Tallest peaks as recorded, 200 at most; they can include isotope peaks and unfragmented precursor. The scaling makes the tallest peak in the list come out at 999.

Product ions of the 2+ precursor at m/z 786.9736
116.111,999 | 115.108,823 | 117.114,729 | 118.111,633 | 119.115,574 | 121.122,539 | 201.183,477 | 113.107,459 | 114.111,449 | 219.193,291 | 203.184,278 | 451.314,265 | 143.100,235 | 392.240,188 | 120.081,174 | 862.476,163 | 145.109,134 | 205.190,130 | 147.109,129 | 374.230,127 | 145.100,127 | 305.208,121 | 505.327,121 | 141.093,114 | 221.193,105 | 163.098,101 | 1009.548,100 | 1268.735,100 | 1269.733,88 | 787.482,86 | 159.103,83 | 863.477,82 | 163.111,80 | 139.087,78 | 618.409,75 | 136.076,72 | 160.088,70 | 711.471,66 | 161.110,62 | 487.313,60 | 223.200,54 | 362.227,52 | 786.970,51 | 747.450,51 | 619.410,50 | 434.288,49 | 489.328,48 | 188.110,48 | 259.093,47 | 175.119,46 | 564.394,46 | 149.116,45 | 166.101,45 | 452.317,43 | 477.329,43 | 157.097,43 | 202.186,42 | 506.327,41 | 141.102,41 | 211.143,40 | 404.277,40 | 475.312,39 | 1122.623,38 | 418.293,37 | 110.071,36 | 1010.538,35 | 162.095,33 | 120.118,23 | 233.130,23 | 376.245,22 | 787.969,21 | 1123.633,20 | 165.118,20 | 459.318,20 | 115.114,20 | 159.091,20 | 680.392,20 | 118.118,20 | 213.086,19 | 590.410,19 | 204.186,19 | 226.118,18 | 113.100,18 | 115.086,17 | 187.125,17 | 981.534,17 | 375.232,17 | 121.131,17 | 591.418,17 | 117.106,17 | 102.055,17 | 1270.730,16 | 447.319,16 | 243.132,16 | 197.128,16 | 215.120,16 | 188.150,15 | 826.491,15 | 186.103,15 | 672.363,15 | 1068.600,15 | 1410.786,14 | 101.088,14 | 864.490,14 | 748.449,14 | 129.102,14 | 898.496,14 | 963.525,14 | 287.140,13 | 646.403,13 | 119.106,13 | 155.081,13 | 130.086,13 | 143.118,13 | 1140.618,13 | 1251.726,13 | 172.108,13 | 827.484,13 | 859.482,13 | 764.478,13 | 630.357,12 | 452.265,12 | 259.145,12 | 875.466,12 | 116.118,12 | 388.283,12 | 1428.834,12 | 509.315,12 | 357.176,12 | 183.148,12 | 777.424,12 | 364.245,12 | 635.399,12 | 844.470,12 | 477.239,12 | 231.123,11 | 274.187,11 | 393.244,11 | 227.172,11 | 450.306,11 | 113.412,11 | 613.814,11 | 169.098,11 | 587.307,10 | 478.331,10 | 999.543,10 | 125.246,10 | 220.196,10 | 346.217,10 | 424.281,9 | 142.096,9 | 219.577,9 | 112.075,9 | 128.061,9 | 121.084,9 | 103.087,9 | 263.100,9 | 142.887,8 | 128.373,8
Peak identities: reporter ion (116.11) | reporter ion (115.11) | reporter ion (117.11) | reporter ion (118.11) | reporter ion (119.12) | reporter ion (121.12) | reporter ion (113.11) | reporter ion (114.11) | y1 (451.31) | b1 (392.24) | b5 (862.48) | cleaved tag (305.21) | b2 (505.33) | b6 (1009.55) | b5 13C (863.48) | b3 (618.41) | y3 (711.47) | b2-H2O (487.31) | prec++ (786.97) | b4 (747.45) | b3 13C (619.41) | y1-NH3 (434.29) | y2 (564.39) | y1 13C (452.32) | a2 (477.33) | b2 13C (506.33) | b7 (1122.62) | reporter ion (120.12) | b7 13C (1123.63) | reporter ion (115.11) | reporter ion (118.12) | a3 (590.41) | reporter ion (117.11) | imm(E) (102.06) | y4 (826.49) | y6 (1068.60) | b4 13C (748.45) | reporter ion (119.11) | reporter ion (116.12) | a1 (364.25) | b5-H2O (844.47) | b1 13C (393.24) | a2 13C (478.33)
Shortlist:
* [iTRAQ8plex]-SLLEDFLK[iTRAQ8plex] (0.99)
Elemental formula: C59[13C]14H121N15[15N]2O20
Monoisotopic mass: 1571.9384 Da
Intensity explained: 59%
Bonds covered: 7 of 7
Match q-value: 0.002
Organism: Microcystis aeruginosa
Measured neutral mass: 1571.933 Da
Residues whose order the peaks leave open: none

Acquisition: Sampled organism(s): Microcystis aeruginosa. Experimental condition: strain: FACHB-905; material: cells; medium: BG-11 with varied phosphorus; time: 7 days; mixed conditions: phosphorus 5.4 mg/L (2 replicates), 0.054 mg/L (3 replicates), 0 mg/L (3 replicates); fraction: SCX fraction 7. Protease used: trypsin. Spectra from Q Exactive HF, fragmentation method HCD.